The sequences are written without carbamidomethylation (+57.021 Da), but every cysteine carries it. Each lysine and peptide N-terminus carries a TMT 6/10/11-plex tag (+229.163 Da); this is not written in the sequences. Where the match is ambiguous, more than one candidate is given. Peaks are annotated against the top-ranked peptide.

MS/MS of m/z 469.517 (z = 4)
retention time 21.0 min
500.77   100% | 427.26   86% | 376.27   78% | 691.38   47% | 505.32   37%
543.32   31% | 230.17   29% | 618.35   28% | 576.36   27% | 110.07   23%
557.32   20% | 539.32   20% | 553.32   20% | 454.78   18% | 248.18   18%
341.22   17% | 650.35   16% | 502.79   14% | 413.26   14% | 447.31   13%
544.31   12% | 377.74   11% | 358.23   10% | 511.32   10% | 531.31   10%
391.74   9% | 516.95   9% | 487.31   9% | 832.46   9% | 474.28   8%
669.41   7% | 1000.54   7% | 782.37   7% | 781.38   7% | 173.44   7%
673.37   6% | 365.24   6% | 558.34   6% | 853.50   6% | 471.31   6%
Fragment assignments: whole tag 230.17, y1 376.27, b5²⁺ 391.74, b6²⁺ 427.26, y2-H2O 487.31, b7²⁺ 500.77, y2 505.32, b8²⁺ 557.32, y3 576.36, b10²⁺ 650.35, y4-H2O 673.37, y4 691.38, b6 853.50, b7 1000.54
ID: DRPAIAM[Oxidation]IADAEK
Reliability: 99%
PTMs: oxidation on M7
Elemental formula: C75[13C]8H141N19[15N]2O25S
Explained intensity: 59%
Bond coverage: 8 of 12
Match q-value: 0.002
Precursor neutral mass: 1874.039 Da
Residues the ladder does not order: D1-I5

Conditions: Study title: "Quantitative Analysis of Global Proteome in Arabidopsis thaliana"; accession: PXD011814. Source species: Arabidopsis thaliana. The sample: material: seedling. Proteins were cut into peptides with trypsin. Tandem mass spectra were obtained on Q Exactive by means of HCD fragmentation.